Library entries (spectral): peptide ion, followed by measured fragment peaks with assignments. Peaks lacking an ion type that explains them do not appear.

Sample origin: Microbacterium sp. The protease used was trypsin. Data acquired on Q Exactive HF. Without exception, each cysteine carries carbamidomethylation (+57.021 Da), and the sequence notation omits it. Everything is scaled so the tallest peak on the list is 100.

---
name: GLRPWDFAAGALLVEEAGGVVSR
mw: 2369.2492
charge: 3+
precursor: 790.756
ms2:
- {moz: 175.120, intensity: 44, label: "y1"}
- {moz: 200.104, intensity: 7, label: "int(AAG)"}
- {moz: 201.123, intensity: 8, label: "int(VE-CO)"}
- {moz: 229.119, intensity: 11, label: "int(VE)"}
- {moz: 242.149, intensity: 8, label: "int(GAL)"}
- {moz: 245.125, intensity: 9, label: "y2-NH3"}
- {moz: 262.151, intensity: 35, label: "y2"}
- {moz: 361.219, intensity: 32, label: "y3"}
- {moz: 517.310, intensity: 42, label: "y5"}
- {moz: 571.793, intensity: 9, label: "b11^2"}
- {moz: 574.331, intensity: 100, label: "y6"}
- {moz: 645.368, intensity: 57, label: "y7"}
- {moz: 725.368, intensity: 10, label: "b6"}
- {moz: 774.412, intensity: 51, label: "y8"}
- {moz: 885.437, intensity: 8, label: "y9-H2O"}
- {moz: 903.454, intensity: 98, label: "y9"}
- {moz: 1002.517, intensity: 61, label: "y10"}
- {moz: 1115.607, intensity: 36, label: "y11"}
- {moz: 1142.575, intensity: 59, label: "b11"}
- {moz: 1255.654, intensity: 39, label: "b12"}
Assignment confidence: very high, 99%

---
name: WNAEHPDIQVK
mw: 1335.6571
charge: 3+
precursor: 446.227
ms2:
- {moz: 101.071, intensity: 12, label: "immonium Q"}
- {moz: 102.055, intensity: 6, label: "immonium E"}
- {moz: 110.072, intensity: 76, label: "immonium H"}
- {moz: 129.103, intensity: 24, label: "y1-H2O"}
- {moz: 130.086, intensity: 17, label: "y1-NH3"}
- {moz: 147.113, intensity: 28, label: "y1"}
- {moz: 158.092, intensity: 8, label: "int(NA-CO)"}
- {moz: 159.092, intensity: 100, label: "immonium W"}
- {moz: 186.087, intensity: 8, label: "int(NA)"}
- {moz: 213.086, intensity: 7, label: "int(PD)"}
- {moz: 246.181, intensity: 12, label: "y2"}
- {moz: 249.099, intensity: 7, label: "int(EH-H2O)"}
- {moz: 267.108, intensity: 10, label: "int(EH)"}
- {moz: 284.102, intensity: 10, label: "b2-NH3"}
- {moz: 326.172, intensity: 4, label: "int(PDI)"}
- {moz: 338.147, intensity: 6, label: "int(AEH)"}
- {moz: 357.216, intensity: 3, label: "y3-NH3"}
- {moz: 452.188, intensity: 6, label: "int(NAEH)"}
- {moz: 454.229, intensity: 10, label: "int(PDIQ)"}
- {moz: 487.325, intensity: 11, label: "y4"}
- {moz: 553.297, intensity: 4, label: "int(PDIQV)"}
- {moz: 602.351, intensity: 9, label: "y5"}
- {moz: 699.405, intensity: 35, label: "y6"}
- {moz: 836.466, intensity: 5, label: "y7"}
Assignment confidence: very high, 99%

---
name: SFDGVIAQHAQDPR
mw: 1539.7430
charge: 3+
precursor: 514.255
ms2:
- {moz: 110.072, intensity: 4, label: "immonium H"}
- {moz: 120.081, intensity: 22, label: "immonium F"}
- {moz: 129.103, intensity: 2, label: "int(GV-CO)"}
- {moz: 157.098, intensity: 2, label: "int(GV)"}
- {moz: 158.092, intensity: 2, label: "y1-NH3"}
- {moz: 175.119, intensity: 15, label: "y1"}
- {moz: 207.113, intensity: 73, label: "a2"}
- {moz: 235.108, intensity: 8, label: "b2"}
- {moz: 254.163, intensity: 3, label: "y2-H2O"}
- {moz: 255.145, intensity: 4, label: "y2-NH3"}
- {moz: 263.102, intensity: 2, label: "int(FD)"}
- {moz: 272.125, intensity: 5, label: "int(DGV)"}
- {moz: 272.172, intensity: 100, label: "y2"}
- {moz: 337.160, intensity: 2, label: "int(AQH)"}
- {moz: 350.134, intensity: 2, label: "b3"}
- {moz: 452.189, intensity: 8, label: "int(HAQD)"}
- {moz: 586.290, intensity: 3, label: "y5"}
- {moz: 723.354, intensity: 3, label: "y6"}
- {moz: 851.411, intensity: 2, label: "y7"}
- {moz: 922.450, intensity: 3, label: "y8"}
Assignment confidence: very high, 99%